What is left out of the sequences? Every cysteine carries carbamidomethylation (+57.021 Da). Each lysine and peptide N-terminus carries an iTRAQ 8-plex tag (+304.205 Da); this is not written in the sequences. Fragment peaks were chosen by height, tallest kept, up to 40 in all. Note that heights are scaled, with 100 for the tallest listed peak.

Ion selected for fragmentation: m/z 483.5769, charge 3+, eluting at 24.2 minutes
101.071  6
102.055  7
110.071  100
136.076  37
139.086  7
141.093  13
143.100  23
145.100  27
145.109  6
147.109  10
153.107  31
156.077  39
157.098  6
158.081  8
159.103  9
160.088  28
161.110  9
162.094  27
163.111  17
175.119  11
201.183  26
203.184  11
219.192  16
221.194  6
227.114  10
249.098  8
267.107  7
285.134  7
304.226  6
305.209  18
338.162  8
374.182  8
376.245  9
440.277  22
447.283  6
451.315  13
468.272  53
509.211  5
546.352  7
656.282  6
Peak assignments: y1 +H = 156.08; y2 +A = 227.11; y3 +F = 374.18; b1 +Y = 468.27; a1 = 440.28; int. VG = 157.10; int. EH-H2O = 249.10; int. EH = 267.11; int. HF = 285.13; Imm-Q = 101.07; Imm-E = 102.06; Imm-H = 110.07; Imm-Y = 136.08
Best candidate: YVGGQEHFAH
Match probability: 40%
Neutral mass: 1447.709 Da

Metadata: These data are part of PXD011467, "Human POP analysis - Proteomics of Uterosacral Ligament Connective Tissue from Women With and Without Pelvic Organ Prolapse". The analysed material came from Homo sapiens. The sample: material: uterosacral ligament connective tissue. Proteolysis was carried out with trypsin. Instrument: Q Exactive.